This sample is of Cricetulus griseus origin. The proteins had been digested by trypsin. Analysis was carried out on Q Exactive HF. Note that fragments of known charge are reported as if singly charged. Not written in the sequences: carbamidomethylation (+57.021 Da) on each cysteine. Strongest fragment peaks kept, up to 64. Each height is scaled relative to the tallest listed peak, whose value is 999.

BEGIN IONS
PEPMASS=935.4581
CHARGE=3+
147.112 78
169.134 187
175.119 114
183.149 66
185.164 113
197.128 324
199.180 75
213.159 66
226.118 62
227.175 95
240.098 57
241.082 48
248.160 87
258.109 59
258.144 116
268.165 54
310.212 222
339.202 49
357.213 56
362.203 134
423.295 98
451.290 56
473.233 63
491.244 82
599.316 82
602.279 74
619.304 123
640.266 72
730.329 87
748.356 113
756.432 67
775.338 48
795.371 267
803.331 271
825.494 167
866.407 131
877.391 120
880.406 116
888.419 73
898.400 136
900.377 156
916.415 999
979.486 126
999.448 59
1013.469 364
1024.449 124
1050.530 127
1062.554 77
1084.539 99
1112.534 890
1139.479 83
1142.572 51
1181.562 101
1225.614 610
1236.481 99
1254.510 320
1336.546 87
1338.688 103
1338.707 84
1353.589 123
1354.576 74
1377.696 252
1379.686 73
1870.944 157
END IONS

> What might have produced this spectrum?
ATSHQDYIPVLLLVDDFEEQENTK, 0.99

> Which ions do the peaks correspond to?
y1 = 147.112; y2 = 248.160; y3 = 362.203; y4 = 491.244; y5 = 619.304; y6 = 748.356; y7 = 877.391; y8 = 1024.449; y9 = 1139.479; y10 = 1254.510; y11 = 1353.589; b6 = 640.266; b7 = 803.331; b8 = 916.415; b9 = 1013.469; b10 = 1112.534; b11 = 1225.614; b12 = 1338.707; y4-H2O = 473.233; y5-NH3 = 602.279; y6-H2O = 730.329; y11-NH3 = 1336.546; y16-H2O = 1870.944; b8-H2O = 898.400; b19-H2O++ = 1084.539; a7 = 775.338; a8 = 888.419; int PV-CO = 169.134; int VL-CO = 185.164; int PV = 197.128; int LL-CO = 199.180; int VL = 213.159; int LL = 227.175; int EQ-H2O = 240.098; int EQ = 258.109; int IPV = 310.212; int IPVL = 423.295